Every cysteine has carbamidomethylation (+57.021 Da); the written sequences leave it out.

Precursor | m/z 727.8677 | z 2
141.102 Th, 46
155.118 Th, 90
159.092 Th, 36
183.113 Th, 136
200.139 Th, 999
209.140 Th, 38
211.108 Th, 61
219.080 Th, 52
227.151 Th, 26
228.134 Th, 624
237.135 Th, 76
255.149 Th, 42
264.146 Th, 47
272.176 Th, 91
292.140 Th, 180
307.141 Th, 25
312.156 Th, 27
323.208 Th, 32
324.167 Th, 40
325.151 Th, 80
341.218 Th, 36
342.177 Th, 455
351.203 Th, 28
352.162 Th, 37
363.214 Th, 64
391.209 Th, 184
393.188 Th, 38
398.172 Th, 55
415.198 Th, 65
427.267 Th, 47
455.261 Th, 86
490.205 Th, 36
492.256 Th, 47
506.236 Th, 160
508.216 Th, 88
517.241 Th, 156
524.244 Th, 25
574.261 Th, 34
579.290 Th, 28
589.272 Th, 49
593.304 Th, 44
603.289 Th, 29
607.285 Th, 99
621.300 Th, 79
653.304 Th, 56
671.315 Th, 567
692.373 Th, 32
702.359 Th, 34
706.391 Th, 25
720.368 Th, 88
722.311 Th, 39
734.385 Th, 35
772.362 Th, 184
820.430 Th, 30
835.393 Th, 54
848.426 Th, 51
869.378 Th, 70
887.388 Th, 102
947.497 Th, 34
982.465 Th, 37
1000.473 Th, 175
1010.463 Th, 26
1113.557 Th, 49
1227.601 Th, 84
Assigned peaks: y4 = 517.241 | y5 +G = 574.261 | y6 +P = 671.315 | y7 +T = 772.362 | y8 +D = 887.388 | y9 +I = 1000.473 | y10 +I = 1113.557 | y11 +N = 1227.601 | b2 +NI = 228.134 | b3 +N = 342.177 | b4 +I = 455.261 | y6-H2O = 653.304 | y8-H2O = 869.378 | y9-H2O = 982.465 | b2-NH3 = 211.108 | b3-H2O = 324.167 | b3-NH3 = 325.151 | a2 = 200.139 | a4 = 427.267 | internal-HV-CO = 209.140 | internal-HV = 237.135 | internal-PGH = 292.140 | internal-INI = 341.218 | internal-HVD = 352.162 | internal-PGHV = 391.209 | internal-TPGH = 393.188 | internal-PGHVD = 506.236
ID: NINIIDTPGHVDF
Certainty: 0.99
Formula: C65H99N17O21 | Calculated mass: 1453.7201 Da | Explained intensity: 72% | Cleavages seen: 8 of 12 | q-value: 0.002 | Protein: Elongation factor G, mitochondrial (gfm-1, Q9XV52) | Position in protein: 113-125 | Residues the ladder does not order: N1-I2, H10-F13

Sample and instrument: Species of origin: Caenorhabditis elegans. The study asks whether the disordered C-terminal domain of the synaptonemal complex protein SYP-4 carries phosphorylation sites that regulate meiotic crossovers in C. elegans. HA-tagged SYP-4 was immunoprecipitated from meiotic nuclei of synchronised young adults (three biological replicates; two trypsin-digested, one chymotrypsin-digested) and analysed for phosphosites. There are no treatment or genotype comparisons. Sample details: strain: syp-4::ha(ie29); gfp::cosa-1(meIs8); genotype: HA-tagged SYP-4, GFP-tagged COSA-1; material: meiotic nuclei from germline; time: young adult (48 hours after L1); medium: peptone-enriched nematode growth medium with E. coli OP50; treatment: bait: anti-HA antibody (SYP-4::HA); extract: anti-HA immunoprecipitation, in-gel digestion. The sample was digested using chymotrypsin.